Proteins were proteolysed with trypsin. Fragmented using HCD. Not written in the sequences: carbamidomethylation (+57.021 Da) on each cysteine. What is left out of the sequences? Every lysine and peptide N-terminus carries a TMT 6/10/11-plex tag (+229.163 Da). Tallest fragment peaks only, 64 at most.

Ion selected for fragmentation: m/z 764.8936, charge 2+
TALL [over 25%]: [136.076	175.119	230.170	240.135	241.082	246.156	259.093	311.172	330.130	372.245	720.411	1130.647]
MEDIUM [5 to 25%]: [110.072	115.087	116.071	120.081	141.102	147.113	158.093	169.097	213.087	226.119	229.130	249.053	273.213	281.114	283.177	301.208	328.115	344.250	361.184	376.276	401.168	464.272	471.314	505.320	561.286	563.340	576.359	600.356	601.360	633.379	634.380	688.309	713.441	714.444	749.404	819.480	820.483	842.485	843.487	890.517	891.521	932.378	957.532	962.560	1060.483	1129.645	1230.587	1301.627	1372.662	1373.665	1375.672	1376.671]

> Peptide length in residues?
Residues: 12.

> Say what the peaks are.
175.119 y1+ +R
246.156 y2+ +A
361.184 y3+ +D
301.208 b1+ +A
372.245 b2+ +A
471.314 b3+ +V
600.356 b4+ +E
713.441 b5+ +L
842.485 b6+ +E
158.093 y1-NH3+
229.130 y2-NH3+
273.213 a1+
344.250 a2+
328.115 int PDD
230.170 cleaved tag

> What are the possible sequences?
AAVELENPDDAR (almost certain)

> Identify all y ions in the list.
y1, y2 and y3.